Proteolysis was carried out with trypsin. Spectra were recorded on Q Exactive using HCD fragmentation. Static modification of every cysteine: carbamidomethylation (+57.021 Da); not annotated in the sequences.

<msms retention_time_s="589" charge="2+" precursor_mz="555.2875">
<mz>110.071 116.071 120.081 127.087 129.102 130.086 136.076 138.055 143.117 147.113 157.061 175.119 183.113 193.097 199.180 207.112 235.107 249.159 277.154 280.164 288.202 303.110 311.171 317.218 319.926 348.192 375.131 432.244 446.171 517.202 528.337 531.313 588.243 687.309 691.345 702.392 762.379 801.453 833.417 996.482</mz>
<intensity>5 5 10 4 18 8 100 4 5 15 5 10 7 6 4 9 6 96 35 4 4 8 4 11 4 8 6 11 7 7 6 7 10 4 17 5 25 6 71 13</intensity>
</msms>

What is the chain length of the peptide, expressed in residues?
The peptide is 10 residues long.

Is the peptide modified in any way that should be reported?
Modifications to report: none.

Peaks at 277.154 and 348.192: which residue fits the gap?
The separation is 71.038, consistent with alanine (A) at residue mass 71.037.

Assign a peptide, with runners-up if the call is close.
LYAACVDAVK
Chance of being right: 99%

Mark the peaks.
147.113 y1 | 317.218 y3 | 432.244 y4 | 531.313 y5 | 691.345 y6 | 762.379 y7 | 833.417 y8 | 996.482 y9 | 277.154 b2 | 348.192 b3 | 129.102 y1-H2O | 130.086 y1-NH3 | 249.159 a2 | 207.112 int YA-CO | 235.107 int YA | 303.110 int AAC | 375.131 int CVD | 446.171 int ACVD | 136.076 imm(Y)

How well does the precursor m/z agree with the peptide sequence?
Compared with the calculated m/z (555.2866), the error amounts to +1.6 ppm.

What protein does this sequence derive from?
ATP synthase subunit alpha, mitochondrial (atp1, Q9XPJ9, Dictyostelium discoideum), residues 492 to 501.

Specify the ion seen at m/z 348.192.
Peak at m/z 348.192, assigned b3: the first 3 residues (LYA), charge 1+.